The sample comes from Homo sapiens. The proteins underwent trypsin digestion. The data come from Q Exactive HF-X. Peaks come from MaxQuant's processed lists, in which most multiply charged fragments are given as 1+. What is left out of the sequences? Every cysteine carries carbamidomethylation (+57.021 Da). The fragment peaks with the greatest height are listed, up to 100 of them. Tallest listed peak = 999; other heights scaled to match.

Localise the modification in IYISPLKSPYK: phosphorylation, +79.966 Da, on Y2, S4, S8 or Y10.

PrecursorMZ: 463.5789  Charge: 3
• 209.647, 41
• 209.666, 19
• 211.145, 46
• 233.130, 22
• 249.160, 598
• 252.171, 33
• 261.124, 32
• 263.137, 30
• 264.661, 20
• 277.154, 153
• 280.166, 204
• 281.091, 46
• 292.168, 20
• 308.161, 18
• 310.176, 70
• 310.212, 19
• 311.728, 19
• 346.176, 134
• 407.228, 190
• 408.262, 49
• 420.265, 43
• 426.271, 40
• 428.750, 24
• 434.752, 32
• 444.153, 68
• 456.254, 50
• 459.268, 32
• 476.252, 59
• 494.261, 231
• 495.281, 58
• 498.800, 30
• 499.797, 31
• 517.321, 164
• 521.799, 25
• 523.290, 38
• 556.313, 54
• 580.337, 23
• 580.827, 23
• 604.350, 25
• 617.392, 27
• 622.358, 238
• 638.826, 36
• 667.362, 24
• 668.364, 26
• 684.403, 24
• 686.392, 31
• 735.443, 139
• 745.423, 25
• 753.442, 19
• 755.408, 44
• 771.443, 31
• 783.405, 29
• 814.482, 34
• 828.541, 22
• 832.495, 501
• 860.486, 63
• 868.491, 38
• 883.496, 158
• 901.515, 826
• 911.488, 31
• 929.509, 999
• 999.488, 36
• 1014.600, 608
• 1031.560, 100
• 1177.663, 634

The modification is placed on S4, which gives IYIS[+79.9663]PLKSPYK. Localization to S4 is in line with b2 at 277.154 and y8 at 999.488; localization to Y2 is not. It is S4, and not S8, that fits y4 at 494.261, y5 at 622.358 and y7 at 832.495. The modification must be on S4, not on Y10, to fit y4 at 494.261, y5 at 622.358 and y7 at 832.495.

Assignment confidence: 99%
Peak assignments: internal-PL 211.145, internal-PY-CO 233.130, a2 249.160, internal-PY 261.124, b2 277.154, internal-IS[+79.9663] 281.091, y2-H2O 292.168, y2 310.176, y3 407.228, internal-PLKS 426.271, internal-YIS[+79.9663] 444.153, b4-H3PO4 459.268, y4-H2O 476.252, y4 494.261, b5-H3PO4 556.313, y5-H2O 604.350, y5 622.358, internal-PLKSPY 686.392, y6 735.443, y7-H2O 814.482, y7 832.495, y8-H3PO4 901.515, y8 999.488, y9-H3PO4 1014.600, y10-H3PO4 1177.663